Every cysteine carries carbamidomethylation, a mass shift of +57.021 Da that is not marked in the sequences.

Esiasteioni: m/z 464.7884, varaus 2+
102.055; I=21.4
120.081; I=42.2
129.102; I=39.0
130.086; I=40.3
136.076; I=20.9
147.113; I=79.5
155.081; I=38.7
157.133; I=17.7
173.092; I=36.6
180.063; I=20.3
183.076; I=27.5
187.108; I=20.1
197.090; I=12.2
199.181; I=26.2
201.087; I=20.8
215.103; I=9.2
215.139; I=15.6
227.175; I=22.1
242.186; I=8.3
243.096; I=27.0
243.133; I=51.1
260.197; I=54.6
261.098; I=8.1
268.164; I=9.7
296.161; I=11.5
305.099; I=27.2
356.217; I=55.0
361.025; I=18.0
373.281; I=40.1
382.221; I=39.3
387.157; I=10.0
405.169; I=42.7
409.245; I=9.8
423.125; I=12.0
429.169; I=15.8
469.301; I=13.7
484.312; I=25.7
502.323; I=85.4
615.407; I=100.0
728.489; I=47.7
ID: EALLELLK
Probability: 99%
Molecular formula: C43H77N9O13
Matched intensity: 68%
Bonds covered: 6 of 7
Protein: Bystin (bysl, Q7T3F8)
Position in protein: 382-389
Species: Danio rerio
Order not fixed by the main ion series: E1-A2
Fragment annotation:
102.055; I=21.4 <a1>
120.081; I=42.2 <n/a>
129.102; I=39.0 <y1-H2O>
130.086; I=40.3 <y1-NH3>
136.076; I=20.9 <n/a>
147.113; I=79.5 <y1>
155.081; I=38.7 <n/a>
157.133; I=17.7 <n/a>
173.092; I=36.6 <a2>
180.063; I=20.3 <n/a>
183.076; I=27.5 <b2-H2O>
187.108; I=20.1 <n/a>
197.090; I=12.2 <n/a>
199.181; I=26.2 <internal-LL-CO>
201.087; I=20.8 <b2>
215.103; I=9.2 <n/a>
215.139; I=15.6 <internal-LE-CO>
227.175; I=22.1 <internal-LL>
242.186; I=8.3 <y2-H2O>
243.096; I=27.0 <n/a>
243.133; I=51.1 <internal-LE>
260.197; I=54.6 <y2>
261.098; I=8.1 <n/a>
268.164; I=9.7 <n/a>
296.161; I=11.5 <b3-H2O>
305.099; I=27.2 <n/a>
356.217; I=55.0 <internal-LLE>
361.025; I=18.0 <n/a>
373.281; I=40.1 <y3>
382.221; I=39.3 <n/a>
387.157; I=10.0 <n/a>
405.169; I=42.7 <n/a>
409.245; I=9.8 <b4-H2O>
423.125; I=12.0 <n/a>
429.169; I=15.8 <n/a>
469.301; I=13.7 <internal-LLEL>
484.312; I=25.7 <y4-H2O>
502.323; I=85.4 <y4>
615.407; I=100.0 <y5>
728.489; I=47.7 <y6>

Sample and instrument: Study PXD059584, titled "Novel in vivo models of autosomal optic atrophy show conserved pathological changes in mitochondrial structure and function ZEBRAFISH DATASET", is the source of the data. Biological source: Danio rerio. The sample: material: larval heads. Enzyme: trypsin. The instrument used was Q Exactive. Peaks come from MaxQuant's processed lists, in which most multiply charged fragments are given as 1+.